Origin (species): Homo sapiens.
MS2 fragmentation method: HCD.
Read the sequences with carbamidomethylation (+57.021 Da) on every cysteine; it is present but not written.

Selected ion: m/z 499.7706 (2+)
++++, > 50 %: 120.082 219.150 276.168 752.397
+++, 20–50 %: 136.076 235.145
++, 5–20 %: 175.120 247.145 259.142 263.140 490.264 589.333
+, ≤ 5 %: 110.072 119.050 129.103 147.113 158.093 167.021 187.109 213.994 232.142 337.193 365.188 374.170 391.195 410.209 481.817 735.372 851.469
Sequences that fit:
- FVYVVDTR [high, 99%]
Chemical formula: C47H71N11O13
Theoretical neutral mass: 997.5233 Da
Intensity explained: 95%
Bonds covered: 7 of 7
Taxon: Homo sapiens
Neutral mass: 997.527 Da
Order not fixed by the main ion series: none
Fragment matches:
120.082,immonium F
136.076,immonium Y
158.093,y1-NH3
175.120,y1
219.150,a2
235.145,int VY-CO
247.145,b2
259.142,y2-NH3
263.140,int VY
276.168,y2
374.170,y3-NH3
391.195,y3
410.209,b3
490.264,y4
589.333,y5
735.372,y6-NH3
752.397,y6
851.469,y7